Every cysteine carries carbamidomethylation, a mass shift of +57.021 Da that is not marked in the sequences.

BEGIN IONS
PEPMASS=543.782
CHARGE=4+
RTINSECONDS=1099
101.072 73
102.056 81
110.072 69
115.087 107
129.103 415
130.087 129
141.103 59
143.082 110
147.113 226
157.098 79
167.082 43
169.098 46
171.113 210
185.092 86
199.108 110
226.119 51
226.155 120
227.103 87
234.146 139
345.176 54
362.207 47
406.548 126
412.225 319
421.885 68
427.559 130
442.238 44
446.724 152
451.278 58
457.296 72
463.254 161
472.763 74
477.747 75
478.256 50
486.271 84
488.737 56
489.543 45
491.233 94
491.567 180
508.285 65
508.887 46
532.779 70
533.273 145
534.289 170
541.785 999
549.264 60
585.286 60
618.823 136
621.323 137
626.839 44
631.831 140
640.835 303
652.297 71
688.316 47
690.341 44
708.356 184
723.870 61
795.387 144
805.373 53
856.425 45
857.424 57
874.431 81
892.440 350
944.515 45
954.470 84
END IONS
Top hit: KPETEAARAQPTPSSSATQSK
Estimated confidence: confident
Next best: n/a
PTMs: none; Formula: C89H150N28O35; Calculated mass: 2171.0818 Da; Explained intensity: 73%; Bonds covered: 13 of 20; Species: Homo sapiens
Fragment matches:
101.072	Imm-Q
102.056	Imm-E
115.087	int AA-CO
129.103	y1-H2O
130.087	y1-NH3
143.082	int AA
147.113	y1
157.098	int PS-CO
167.082	int PS-H2O
169.098	b3-H2O 2+
171.113	int PT-CO
185.092	int PS
199.108	int PT
226.119	int QP
226.155	b2
227.103	int PE
234.146	y2
345.176	y3-NH3
362.207	y3
427.559	b12 3+
442.238	b8 2+
446.724	y9 2+
463.254	y4
488.737	y10-NH3 2+
532.779	b10-H2O 2+
533.273	b10-NH3 2+
534.289	y5
541.785	b10 2+
585.286	b5
621.323	y6
631.831	b12-H2O 2+
640.835	b12 2+
690.341	y7-H2O
708.356	y7
723.870	b14-H2O 2+
795.387	y8
874.431	y9-H2O
892.440	y9

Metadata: The biological source of the sample is Homo sapiens. Sample conditions: method: Q Exactive, LC-MS/MS. Digestion enzyme: trypsin. The method of fragmentation was HCD.